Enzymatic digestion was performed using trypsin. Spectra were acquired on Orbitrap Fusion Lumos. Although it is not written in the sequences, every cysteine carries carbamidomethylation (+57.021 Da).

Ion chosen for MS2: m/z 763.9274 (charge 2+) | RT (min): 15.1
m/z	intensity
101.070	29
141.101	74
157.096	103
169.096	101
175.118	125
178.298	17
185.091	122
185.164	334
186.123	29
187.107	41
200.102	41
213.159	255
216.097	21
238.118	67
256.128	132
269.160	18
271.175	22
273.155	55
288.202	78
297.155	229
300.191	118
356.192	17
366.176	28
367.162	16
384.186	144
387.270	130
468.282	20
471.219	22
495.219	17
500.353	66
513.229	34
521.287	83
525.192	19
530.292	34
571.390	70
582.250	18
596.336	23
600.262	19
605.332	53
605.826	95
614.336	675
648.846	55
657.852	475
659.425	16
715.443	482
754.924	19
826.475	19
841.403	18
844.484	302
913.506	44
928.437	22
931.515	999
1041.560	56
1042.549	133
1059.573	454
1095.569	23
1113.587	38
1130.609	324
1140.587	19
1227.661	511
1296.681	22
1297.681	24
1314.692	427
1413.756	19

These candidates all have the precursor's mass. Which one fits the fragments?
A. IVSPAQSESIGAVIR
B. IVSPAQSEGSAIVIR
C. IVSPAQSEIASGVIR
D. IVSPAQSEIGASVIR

Chosen: B (IVSPAQSEGSAIVIR).

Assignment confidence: 99%
Fragment ions: 101.070 imm(Q), 141.101 internal PA-CO, 157.096 internal SP-CO, 169.096 internal PA, 175.118 y1, 185.091 internal SP, 185.164 a2, 187.107 internal VS, 200.102 internal AQ, 213.159 b2, 216.097 internal QS, 238.118 internal SPA-H2O, 256.128 internal SPA, 271.175 y2-NH3, 288.202 y2, 297.155 internal PAQ, 300.191 b3, 384.186 internal SPAQ, 387.270 y3, 468.282 b5, 500.353 y4, 513.229 internal PAQSE, 521.287 y10-H2O++, 530.292 y10++, 571.390 y5, 596.336 b6, 605.332 y12-H2O++, 605.826 y12-NH3++, 614.336 y12++, 648.846 y13-H2O++, 657.852 y13++, 715.443 y7, 754.924 parent-H2O++, 826.475 y8-H2O, 844.484 y8, 913.506 y9-H2O, 931.515 y9, 1041.560 y10-H2O, 1042.549 y10-NH3, 1059.573 y10, 1113.587 y11-NH3, 1130.609 y11, 1140.587 b12, 1227.661 y12, 1296.681 y13-H2O, 1297.681 y13-H2O M+1, 1314.692 y13, 1413.756 y14